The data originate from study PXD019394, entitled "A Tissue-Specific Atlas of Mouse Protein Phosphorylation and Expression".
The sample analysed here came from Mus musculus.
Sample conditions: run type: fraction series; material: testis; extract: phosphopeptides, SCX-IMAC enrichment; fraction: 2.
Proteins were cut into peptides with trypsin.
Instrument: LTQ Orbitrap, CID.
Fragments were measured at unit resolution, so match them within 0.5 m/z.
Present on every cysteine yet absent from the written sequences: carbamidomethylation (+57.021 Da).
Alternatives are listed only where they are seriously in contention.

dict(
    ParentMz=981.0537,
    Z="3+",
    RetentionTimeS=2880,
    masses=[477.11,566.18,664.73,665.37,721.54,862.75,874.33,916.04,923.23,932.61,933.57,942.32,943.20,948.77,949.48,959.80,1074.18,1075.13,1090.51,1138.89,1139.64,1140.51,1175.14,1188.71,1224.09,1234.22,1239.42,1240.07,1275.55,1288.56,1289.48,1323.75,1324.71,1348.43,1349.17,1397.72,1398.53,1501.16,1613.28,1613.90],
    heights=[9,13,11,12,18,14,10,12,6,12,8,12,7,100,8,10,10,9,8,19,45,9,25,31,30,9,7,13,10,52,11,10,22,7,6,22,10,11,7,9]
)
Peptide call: SCLLDREPVEELS[+79.9663]DS[+79.9663]AGEEVAEAM[+15.9949]E (confidence 0.90); or S[+79.9663]CLLDREPVEELSDS[+79.9663]AGEEVAEAM[+15.9949]E (confidence 0.05)
Modifications: phosphorylation on S13, phosphorylation on S15 and oxidation on M24; Precursor mass error: +2.1 ppm; Share of listed intensity explained: 63%; Backbone bonds with an ion: 10 of 24; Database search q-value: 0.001; Taxon: Mus musculus; Observed mass: 2940.139 Da
Assigned peaks (best match): 948.77: p-H3PO4+++; 1288.56: b22++; 1188.71: b20++; 1224.09: b21++; 1175.14: b21-H3PO4++; 1397.72: b24++; 1138.89: b19++; 721.54: b12++; 862.75: b14++ or y15-H2O++; 566.18: y5; 665.37: y6; 932.61: b16-H3PO4++; 664.73: b11++; 874.33: b7; 477.11: y4-H2O; 1234.22: y21++; 1239.42: b22-H3PO4++; 1613.28: y14; 1348.43: b24-H3PO4++; 923.23: y8